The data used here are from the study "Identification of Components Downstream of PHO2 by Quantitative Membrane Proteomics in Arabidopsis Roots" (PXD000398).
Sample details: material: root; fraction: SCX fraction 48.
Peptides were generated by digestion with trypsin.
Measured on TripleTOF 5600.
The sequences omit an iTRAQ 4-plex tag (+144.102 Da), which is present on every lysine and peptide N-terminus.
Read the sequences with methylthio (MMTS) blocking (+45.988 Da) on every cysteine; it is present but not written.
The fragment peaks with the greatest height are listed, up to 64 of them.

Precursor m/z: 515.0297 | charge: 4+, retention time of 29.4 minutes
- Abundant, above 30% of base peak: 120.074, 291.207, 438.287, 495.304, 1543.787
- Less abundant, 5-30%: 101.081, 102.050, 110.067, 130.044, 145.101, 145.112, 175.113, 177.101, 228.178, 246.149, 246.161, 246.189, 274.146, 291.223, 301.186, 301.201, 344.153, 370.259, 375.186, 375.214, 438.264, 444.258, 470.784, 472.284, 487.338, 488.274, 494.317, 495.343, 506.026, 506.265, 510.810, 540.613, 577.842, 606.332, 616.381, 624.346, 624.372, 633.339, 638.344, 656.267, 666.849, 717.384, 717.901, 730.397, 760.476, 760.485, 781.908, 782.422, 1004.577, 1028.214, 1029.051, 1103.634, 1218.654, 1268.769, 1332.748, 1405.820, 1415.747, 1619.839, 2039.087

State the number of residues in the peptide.
15 residues.

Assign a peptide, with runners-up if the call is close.
ETIKPM[+15.9949]VDGGTEGFK
Est. probability: 99%

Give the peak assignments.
{"246.161": "a1", "438.287": "y2", "487.338": "int. TIK", "495.304": "y3", "606.332": "y4-H2O", "624.346": "y4", "638.344": "b9++", "666.849": "b10++", "717.384": "b11++", "760.476": "b4", "781.908": "b12++", "782.422": "y6", "1004.577": "b6", "1029.051": "parent++", "1103.634": "b7", "1218.654": "b8", "1415.747": "b11-H2O", "1619.839": "b13"}

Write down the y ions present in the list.
y2, y3, y4 and y6.

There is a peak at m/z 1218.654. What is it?
The peak at m/z 1218.654 is assigned to b8, which represents the first 8 residues (ETIKPMVD), charge 1+.

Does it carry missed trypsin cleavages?
Zero.